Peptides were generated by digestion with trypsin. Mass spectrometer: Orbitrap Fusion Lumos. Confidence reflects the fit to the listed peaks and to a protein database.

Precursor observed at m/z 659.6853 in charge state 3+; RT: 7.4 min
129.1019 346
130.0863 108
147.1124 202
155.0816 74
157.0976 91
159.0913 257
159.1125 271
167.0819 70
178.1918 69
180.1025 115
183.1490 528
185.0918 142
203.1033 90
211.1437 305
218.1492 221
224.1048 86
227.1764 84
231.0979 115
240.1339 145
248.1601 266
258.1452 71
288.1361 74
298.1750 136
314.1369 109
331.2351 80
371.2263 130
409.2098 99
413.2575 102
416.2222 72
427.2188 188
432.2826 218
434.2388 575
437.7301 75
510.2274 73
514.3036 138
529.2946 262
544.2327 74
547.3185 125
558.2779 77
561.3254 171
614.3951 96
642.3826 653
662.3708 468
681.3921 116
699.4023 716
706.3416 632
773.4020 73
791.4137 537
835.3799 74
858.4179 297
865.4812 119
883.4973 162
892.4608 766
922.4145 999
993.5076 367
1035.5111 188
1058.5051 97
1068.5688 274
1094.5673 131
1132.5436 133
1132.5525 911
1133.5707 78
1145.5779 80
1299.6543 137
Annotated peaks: 147.1124 -> y1+, 218.1492 -> y2+, 331.2351 -> y3+, 432.2826 -> y4+, 561.3254 -> y5+, 662.3708 -> y6+, 791.4137 -> y7+, 892.4608 -> y8+, 993.5076 -> y9+, 1094.5673 -> y10+, 258.1452 -> b2+, 371.2263 -> b3+, 529.2946 -> b5+, 642.3826 -> b6+, 699.4023 -> b7+, 883.4973 -> b9+, 129.1019 -> y1-H2O+, 130.0863 -> y1-NH3+, 773.4020 -> y7-H2O+, 437.7301 -> y8-H2O++, 240.1339 -> b2-H2O+, 681.3921 -> b7-H2O+, 865.4812 -> b9-H2O+, 1068.5688 -> b11-NH3+, 155.0816 -> int(GP), 157.0976 -> int(PS-CO), 167.0819 -> int(PS-H2O), 185.0918 -> int(PS), 203.1033 -> int(TT), 231.0979 -> int(TE)
Best hit: KEITGIGPSTTTETETIAK (almost certain, 99%)
Elemental formula: C84H145N21O33
Monoisotopic mass: 1976.0314 Da
Matched intensity: 48%
Cleavages seen: 15 of 18